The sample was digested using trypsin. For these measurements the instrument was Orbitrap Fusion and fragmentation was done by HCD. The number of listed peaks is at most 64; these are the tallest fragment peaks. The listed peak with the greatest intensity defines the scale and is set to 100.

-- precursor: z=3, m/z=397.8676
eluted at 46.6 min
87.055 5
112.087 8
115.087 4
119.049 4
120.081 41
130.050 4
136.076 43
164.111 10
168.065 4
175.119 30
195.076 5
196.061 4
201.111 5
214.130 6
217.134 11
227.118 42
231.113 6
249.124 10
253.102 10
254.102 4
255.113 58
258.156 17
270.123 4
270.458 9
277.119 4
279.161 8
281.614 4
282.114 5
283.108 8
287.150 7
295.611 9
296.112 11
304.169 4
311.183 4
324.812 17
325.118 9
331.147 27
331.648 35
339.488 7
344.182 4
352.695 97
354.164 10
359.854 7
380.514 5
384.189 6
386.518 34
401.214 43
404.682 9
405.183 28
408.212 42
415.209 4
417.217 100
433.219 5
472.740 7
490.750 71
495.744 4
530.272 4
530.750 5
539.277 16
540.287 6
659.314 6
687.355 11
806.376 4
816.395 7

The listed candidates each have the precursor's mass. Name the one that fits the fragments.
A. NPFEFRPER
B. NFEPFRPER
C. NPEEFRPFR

A; NPFEFRPER.

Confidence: 99%
What each peak is: y6(2+) at 417.217, y5(2+) at 352.695, y7(2+) at 490.750, y3 at 401.214, y6-H2O(2+) at 408.212, imm(F) at 120.081, y1 at 175.119, y8(2+) at 539.277, y5-NH3 at 687.355, internal-FE-CO at 249.124, imm(R-NH3) at 112.087, y4(2+) at 279.161, y6-NH3 at 816.395, y8(3+) at 359.854, y4-NH3 at 540.287, y3-NH3 at 384.189, y3(2+) at 201.111, a1 at 87.055, b2-NH3 at 195.076, internal-EFR at 433.219, internal-FE at 277.119, internal-EFR-H2O at 415.209, y8-H2O(2+) at 530.272, y5-NH3(2+) at 344.182